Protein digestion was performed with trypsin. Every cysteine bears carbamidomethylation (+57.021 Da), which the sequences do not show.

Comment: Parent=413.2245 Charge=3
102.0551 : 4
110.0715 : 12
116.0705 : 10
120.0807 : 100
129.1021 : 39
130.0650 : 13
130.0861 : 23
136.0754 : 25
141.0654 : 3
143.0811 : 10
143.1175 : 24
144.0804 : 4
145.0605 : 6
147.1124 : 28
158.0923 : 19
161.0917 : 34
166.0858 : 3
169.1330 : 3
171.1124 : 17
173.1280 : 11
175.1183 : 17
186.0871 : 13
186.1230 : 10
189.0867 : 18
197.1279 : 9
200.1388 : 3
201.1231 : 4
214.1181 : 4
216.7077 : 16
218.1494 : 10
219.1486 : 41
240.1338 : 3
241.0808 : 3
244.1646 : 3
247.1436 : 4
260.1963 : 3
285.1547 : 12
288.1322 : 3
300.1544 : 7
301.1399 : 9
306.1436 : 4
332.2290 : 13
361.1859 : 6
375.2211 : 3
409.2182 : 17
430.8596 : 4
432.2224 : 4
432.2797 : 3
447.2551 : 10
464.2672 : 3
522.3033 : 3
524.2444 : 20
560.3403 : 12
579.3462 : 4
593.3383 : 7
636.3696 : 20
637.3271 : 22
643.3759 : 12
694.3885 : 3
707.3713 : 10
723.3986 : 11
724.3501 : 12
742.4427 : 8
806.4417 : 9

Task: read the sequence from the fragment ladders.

The uncharged mass of the precursor at m/z 413.2245 (3+) is 1236.652 Da.

Stepping through the y ions from the C-terminus, beginning from water plus a proton (19.018):
y1 147.1124: +128.0946 = K
y3 332.2290: +185.1166 = a gap, perhaps G + K
y4 447.2551: +115.0261 = D
y5 560.3403: +113.0852 = L/I
y6 707.3713: +147.0310 = M(+15.99)
y7 806.4417: +99.0704 = V
From the last y ion to the intact peptide (MH+): 431.22 = unidentified residues

From the N-terminus, the b series, with one proton (1.007) as its origin:
b2 247.1436: +246.1363 = a gap, perhaps F + V
b3 361.1859: +114.0423 = N
b4 432.2224: +71.0365 = A

These steps get as far as [246.1363 Da]NAVM[Oxidation]LD[185.1166 Da]K, leaving the gaps open. Each L may be isoleucine.

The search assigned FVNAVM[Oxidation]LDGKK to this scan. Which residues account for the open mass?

FV weighs 246.137, for the gap of 246.1363.
GK weighs 185.116, for the gap of 185.1166.
Its calculated mass is 1236.654 Da, and the precursor gives 1236.652.

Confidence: 99%
Fragment matches:
  147.1124 y(1)
  332.2290 y(3)
  447.2551 y(4)
  560.3403 y(5)
  707.3713 y(6)
  806.4417 y(7)
  247.1436 b(2)
  361.1859 b(3)
  432.2224 b(4)
  129.1021 y(1)-H2O
  130.0861 y(1)-NH3
  643.3759 y(6)-CH4SO
  742.4427 y(7)-CH4SO
  219.1486 a(2)
  285.1547 int(VNA)
  120.0807 immonium F